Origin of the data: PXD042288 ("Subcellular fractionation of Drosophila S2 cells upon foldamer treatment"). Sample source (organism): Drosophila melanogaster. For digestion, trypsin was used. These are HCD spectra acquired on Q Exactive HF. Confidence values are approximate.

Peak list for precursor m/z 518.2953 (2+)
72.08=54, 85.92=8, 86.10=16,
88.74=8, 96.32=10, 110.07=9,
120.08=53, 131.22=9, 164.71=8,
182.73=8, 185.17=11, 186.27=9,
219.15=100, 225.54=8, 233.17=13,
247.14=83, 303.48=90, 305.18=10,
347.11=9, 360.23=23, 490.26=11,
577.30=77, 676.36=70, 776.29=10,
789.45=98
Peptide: VFLVSANTGK
Reliability: 0.99
Close rivals: none
Molecular formula: C47H78N12O14; Explained intensity: 74%; Cleavages seen: 5 of 9; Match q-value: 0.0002; Protein's organism: Drosophila melanogaster; Observed mass: 1034.576 Da
Fragment matches: 72.08 immonium V, 86.10 immonium L/I, 120.08 immonium F, 219.15 a2, 247.14 b2, 305.18 y3, 360.23 b3, 490.26 y5, 577.30 y6, 676.36 y7, 789.45 y8